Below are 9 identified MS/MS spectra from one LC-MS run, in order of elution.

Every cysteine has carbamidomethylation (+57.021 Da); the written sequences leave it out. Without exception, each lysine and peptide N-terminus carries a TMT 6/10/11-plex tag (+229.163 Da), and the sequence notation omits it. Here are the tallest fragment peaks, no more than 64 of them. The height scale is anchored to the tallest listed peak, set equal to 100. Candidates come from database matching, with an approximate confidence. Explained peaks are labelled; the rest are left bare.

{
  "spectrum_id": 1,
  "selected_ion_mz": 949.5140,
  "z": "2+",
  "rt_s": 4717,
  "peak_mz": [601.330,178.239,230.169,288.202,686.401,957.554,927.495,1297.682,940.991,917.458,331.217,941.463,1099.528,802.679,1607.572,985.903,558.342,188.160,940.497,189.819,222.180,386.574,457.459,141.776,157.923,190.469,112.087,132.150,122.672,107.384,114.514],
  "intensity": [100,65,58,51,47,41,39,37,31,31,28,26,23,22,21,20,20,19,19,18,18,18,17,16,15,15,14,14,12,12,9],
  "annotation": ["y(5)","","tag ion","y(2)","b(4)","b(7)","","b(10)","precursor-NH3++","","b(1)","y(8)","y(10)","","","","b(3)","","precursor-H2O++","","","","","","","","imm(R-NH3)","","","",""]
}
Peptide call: TLNQLGTPQDSPELR (99%)

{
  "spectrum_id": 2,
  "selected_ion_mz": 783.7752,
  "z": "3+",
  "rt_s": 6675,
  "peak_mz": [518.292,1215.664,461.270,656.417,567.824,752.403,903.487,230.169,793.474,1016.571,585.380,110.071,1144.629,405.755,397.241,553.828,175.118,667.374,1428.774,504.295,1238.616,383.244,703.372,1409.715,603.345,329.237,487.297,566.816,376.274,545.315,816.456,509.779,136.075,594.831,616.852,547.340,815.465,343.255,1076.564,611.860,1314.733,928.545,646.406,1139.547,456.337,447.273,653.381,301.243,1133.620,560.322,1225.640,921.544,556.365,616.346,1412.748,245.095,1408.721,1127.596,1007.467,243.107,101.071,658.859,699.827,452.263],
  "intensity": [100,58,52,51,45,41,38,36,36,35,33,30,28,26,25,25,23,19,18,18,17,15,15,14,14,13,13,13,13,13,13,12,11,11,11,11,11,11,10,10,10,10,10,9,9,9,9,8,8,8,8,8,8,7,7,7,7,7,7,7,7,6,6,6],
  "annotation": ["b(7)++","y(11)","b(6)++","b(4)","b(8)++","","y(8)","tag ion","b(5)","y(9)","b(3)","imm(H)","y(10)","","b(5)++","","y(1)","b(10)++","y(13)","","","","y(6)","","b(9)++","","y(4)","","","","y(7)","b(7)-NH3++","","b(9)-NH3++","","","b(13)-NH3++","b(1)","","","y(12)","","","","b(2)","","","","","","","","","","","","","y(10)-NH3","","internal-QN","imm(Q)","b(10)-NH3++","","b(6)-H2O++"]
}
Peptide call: ILEAHQNVAQLSLSEAQLR (99%)
Apparently also in the isolation window: VVGAMQLYSVDR (2+), giving b(4) 556.365, b(7) 928.545, y(10) 1139.547, y(11) 1238.616

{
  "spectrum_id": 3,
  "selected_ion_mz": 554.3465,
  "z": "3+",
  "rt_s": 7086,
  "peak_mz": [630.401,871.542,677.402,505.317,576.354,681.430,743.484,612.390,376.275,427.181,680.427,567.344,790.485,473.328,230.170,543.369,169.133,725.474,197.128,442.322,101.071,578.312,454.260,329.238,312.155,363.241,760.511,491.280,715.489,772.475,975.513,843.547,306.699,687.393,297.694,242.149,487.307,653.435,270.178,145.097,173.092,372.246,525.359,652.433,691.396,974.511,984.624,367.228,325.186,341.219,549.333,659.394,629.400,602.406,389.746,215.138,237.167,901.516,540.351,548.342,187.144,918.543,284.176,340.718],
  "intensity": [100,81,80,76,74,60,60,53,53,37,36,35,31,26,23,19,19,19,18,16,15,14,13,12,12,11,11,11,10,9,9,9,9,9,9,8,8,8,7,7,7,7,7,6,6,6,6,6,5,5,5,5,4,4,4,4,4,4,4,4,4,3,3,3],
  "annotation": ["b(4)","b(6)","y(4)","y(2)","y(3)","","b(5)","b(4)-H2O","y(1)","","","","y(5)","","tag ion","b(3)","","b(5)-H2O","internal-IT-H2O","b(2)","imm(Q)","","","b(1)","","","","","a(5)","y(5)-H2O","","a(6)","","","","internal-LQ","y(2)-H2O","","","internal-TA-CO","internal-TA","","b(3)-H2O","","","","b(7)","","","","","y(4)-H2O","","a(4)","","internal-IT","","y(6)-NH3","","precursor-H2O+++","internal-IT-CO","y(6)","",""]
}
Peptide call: VITSLQLTAEK (99%)

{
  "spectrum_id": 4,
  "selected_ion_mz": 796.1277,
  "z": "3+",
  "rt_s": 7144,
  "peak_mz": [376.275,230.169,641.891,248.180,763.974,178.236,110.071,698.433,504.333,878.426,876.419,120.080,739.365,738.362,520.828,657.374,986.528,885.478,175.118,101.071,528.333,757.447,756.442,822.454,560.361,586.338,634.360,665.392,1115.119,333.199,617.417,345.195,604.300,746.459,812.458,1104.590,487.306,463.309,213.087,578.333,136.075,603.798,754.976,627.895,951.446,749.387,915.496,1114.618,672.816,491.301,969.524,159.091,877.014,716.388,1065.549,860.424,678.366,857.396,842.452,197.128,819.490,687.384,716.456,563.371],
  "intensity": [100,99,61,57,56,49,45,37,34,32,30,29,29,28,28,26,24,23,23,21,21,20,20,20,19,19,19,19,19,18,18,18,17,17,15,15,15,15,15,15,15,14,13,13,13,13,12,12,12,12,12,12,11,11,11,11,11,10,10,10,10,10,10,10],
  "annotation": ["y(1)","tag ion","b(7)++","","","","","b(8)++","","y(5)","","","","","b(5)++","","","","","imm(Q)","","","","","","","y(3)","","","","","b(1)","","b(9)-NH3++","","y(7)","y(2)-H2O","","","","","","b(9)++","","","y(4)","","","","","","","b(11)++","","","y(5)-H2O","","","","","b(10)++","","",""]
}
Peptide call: DIKPQLELIEDEEK (99%)

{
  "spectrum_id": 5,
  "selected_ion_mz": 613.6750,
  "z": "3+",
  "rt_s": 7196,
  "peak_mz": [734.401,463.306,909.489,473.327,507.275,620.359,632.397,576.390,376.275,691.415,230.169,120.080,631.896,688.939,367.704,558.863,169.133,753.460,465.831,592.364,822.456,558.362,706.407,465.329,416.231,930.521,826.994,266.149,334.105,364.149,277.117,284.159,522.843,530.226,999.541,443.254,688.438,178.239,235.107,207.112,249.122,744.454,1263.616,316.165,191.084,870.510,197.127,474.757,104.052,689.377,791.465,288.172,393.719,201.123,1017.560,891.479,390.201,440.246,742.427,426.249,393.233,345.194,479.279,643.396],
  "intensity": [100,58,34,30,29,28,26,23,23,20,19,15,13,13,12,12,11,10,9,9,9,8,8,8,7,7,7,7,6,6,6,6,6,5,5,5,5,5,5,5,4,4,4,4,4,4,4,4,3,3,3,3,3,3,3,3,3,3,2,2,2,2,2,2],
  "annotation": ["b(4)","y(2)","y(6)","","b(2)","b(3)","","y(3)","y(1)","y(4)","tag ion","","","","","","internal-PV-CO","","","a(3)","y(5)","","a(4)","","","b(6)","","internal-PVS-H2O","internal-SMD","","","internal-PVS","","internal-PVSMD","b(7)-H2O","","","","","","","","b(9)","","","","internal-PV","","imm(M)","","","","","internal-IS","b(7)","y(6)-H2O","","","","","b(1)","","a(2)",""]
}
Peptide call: YNINPVSMDISK (99%)

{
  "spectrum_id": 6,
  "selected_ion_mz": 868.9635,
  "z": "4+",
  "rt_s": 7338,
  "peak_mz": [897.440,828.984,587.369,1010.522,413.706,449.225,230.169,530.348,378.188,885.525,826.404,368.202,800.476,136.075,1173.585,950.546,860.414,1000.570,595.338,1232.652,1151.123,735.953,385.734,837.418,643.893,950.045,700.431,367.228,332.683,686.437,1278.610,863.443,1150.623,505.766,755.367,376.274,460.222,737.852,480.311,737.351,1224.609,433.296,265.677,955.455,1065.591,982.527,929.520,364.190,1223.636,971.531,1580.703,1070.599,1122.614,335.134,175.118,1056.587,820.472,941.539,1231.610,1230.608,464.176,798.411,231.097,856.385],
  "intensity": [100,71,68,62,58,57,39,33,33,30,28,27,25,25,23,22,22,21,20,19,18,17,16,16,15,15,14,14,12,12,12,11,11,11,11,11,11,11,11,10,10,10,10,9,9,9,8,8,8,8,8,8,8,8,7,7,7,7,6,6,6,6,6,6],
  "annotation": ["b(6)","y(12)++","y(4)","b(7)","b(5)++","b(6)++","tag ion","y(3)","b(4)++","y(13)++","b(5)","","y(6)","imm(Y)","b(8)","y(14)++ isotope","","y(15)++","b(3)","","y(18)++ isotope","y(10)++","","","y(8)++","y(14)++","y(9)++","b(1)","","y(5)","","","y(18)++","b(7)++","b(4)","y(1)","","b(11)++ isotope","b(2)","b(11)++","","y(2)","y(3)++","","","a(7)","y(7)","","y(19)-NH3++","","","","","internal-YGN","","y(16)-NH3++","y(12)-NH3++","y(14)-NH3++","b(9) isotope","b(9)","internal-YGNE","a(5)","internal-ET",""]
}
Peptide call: HIDCAAIYGNETEIGEALKENVGPGK (99%)

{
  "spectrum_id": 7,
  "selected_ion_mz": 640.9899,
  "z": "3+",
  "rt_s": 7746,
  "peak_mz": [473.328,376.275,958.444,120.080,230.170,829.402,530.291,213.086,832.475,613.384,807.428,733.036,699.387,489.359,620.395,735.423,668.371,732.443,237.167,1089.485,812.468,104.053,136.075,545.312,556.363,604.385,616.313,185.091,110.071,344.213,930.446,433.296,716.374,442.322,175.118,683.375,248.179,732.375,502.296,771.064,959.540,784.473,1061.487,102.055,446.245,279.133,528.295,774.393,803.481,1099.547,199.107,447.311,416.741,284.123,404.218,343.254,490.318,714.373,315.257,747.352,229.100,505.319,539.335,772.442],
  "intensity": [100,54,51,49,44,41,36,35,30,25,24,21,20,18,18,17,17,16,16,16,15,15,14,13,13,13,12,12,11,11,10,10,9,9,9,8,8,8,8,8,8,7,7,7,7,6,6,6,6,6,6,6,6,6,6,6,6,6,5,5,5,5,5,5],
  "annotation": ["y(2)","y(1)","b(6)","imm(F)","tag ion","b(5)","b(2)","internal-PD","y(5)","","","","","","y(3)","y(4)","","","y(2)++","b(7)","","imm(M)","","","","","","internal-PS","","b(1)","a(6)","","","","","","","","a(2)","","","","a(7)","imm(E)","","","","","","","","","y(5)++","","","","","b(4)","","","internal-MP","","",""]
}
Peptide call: NWPSDEMPDFPK (99%)

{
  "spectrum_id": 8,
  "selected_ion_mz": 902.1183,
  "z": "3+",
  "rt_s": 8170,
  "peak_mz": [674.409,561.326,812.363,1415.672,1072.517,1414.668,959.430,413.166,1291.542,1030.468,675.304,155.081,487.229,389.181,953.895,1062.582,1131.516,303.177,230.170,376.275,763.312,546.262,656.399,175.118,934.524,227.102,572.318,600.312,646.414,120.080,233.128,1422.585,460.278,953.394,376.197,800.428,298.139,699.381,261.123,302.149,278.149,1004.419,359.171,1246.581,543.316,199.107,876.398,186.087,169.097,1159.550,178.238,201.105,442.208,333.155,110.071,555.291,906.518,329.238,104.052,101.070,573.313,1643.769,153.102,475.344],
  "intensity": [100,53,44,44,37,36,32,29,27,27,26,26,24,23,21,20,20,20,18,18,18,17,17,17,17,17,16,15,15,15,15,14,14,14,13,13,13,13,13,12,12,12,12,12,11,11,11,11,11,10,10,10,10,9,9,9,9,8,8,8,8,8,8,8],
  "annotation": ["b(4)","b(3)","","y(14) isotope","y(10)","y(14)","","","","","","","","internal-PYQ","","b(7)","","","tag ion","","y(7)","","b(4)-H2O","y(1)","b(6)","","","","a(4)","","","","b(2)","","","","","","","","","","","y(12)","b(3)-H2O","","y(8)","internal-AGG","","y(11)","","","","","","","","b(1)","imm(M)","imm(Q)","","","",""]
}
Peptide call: VMTIPYQPMPASSPVICAGGQDR (99%)

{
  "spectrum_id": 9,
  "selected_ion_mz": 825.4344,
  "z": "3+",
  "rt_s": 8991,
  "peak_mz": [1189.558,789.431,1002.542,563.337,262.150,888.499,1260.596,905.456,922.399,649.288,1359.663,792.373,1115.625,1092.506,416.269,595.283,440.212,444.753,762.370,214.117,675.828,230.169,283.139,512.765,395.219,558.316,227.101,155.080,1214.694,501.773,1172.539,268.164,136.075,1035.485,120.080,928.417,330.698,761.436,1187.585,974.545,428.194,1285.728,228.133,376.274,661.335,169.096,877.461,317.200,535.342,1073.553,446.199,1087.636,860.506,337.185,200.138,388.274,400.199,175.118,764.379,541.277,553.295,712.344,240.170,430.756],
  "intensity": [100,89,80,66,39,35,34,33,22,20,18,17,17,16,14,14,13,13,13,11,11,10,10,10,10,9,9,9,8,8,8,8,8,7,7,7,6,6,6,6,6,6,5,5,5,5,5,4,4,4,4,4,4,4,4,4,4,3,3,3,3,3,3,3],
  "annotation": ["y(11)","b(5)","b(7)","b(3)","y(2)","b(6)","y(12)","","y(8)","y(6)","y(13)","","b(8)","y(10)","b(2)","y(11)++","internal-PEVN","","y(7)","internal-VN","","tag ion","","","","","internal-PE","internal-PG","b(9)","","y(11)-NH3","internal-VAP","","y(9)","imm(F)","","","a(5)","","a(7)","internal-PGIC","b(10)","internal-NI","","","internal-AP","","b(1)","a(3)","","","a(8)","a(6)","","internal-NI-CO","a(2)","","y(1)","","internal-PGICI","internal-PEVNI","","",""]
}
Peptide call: SVFPEVNIVAPGICIGNTDSR (99%)

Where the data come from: Material from Felis catus was analysed. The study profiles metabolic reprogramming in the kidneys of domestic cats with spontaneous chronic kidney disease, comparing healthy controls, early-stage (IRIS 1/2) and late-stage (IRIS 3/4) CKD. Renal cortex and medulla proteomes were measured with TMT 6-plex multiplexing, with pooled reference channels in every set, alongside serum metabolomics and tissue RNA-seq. Sample details: material: kidney cortex. Enzymatic digestion was performed using trypsin. Mass spectrometer: Orbitrap Fusion Lumos.